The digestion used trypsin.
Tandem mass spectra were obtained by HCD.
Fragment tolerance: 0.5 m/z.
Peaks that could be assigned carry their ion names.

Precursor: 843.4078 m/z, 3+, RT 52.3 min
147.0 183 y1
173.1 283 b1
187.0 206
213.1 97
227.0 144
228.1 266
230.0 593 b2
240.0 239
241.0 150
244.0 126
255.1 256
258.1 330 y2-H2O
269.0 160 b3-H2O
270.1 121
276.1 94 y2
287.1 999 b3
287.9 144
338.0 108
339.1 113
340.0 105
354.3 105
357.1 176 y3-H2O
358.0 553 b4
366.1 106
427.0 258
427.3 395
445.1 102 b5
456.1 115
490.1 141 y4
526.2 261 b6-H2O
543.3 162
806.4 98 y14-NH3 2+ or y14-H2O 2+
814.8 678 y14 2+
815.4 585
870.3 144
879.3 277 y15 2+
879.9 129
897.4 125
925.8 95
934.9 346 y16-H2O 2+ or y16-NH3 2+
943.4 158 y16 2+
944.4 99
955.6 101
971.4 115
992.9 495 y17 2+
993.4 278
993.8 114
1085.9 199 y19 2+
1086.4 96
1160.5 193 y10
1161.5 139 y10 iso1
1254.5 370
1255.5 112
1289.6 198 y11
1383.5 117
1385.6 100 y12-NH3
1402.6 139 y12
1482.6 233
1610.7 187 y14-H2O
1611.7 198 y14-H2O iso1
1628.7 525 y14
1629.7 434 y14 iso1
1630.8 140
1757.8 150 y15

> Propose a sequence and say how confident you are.
[Carbamyl]-EGGASVVQEPELEGSRQELDVEK (highly likely)

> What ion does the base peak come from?
m/z 287.1: b3, the first 3 residues (EGG), charge 1+.

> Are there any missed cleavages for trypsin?
The number of missed sites is 1: after R16.

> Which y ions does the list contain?
y1, y2, y4, y10, y11, y12, y14, y15, y16, y17 and y19.